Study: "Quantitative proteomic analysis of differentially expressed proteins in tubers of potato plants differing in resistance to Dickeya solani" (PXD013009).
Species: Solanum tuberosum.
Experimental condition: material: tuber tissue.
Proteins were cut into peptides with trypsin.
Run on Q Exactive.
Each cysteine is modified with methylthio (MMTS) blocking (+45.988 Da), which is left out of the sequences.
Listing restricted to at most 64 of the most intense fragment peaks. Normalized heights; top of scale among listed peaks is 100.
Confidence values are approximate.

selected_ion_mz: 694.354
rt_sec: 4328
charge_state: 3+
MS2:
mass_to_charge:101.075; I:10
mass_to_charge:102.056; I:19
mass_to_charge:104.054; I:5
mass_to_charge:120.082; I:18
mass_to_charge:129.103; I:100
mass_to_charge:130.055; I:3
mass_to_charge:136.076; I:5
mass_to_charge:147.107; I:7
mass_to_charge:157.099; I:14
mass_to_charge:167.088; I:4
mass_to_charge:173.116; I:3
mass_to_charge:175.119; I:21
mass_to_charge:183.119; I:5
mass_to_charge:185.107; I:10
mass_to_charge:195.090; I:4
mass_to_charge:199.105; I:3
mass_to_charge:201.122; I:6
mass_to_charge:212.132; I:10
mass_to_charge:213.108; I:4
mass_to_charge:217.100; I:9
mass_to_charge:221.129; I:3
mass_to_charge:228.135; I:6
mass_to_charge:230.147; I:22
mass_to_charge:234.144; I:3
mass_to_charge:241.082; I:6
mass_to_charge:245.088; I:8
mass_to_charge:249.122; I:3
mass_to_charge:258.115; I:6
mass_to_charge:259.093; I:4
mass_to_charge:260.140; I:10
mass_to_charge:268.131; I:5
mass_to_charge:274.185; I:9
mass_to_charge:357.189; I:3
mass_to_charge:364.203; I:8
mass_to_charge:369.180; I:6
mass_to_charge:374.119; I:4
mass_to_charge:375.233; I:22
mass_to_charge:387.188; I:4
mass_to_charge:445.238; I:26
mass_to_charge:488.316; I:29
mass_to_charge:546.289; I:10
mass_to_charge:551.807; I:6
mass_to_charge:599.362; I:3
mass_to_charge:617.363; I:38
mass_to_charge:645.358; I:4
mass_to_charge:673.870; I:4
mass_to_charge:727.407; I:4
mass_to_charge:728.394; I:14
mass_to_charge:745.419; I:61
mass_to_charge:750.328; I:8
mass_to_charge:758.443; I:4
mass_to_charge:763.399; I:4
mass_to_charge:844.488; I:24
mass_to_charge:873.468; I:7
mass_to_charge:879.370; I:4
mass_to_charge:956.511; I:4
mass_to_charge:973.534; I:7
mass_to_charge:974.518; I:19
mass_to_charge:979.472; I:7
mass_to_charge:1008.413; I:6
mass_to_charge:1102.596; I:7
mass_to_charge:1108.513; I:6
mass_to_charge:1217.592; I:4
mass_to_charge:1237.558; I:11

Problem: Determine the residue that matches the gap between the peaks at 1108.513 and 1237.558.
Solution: They sit 129.045 apart, and that matches glutamate (E) (residue mass 129.043).

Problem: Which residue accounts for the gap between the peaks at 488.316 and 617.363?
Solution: A gap of 129.047 fits glutamate (E), residue mass 129.043.

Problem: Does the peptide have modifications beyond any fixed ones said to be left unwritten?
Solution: None.

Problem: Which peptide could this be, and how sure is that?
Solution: TKPSTTFTDEEVQELTVR (0.99)

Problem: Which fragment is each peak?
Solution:
102.06,imm E
120.08,imm F
175.12,y1
199.11,b4-NH3++
201.12,TV internal
221.13,TF-CO internal
228.14,VQ internal
230.15,b2
241.08,EE-H2O internal
249.12,TF internal
259.09,EE internal
274.19,y2
364.20,y6-H2O++
374.12,DEE internal
375.23,y3
387.19,PSTT internal
488.32,y4
599.36,y5-H2O
617.36,y5
727.41,y6-H2O
728.39,y6-NH3
745.42,y6
763.40,b7
844.49,y7
956.51,y8-NH3
973.53,y8
979.47,b9
1108.51,b10
1217.59,y10
1237.56,b11

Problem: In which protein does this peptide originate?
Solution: malate dehydrogenase (KY290_018853, A0ABQ7VFD5), residues 281 to 298; number of other genes with the same peptide: 1.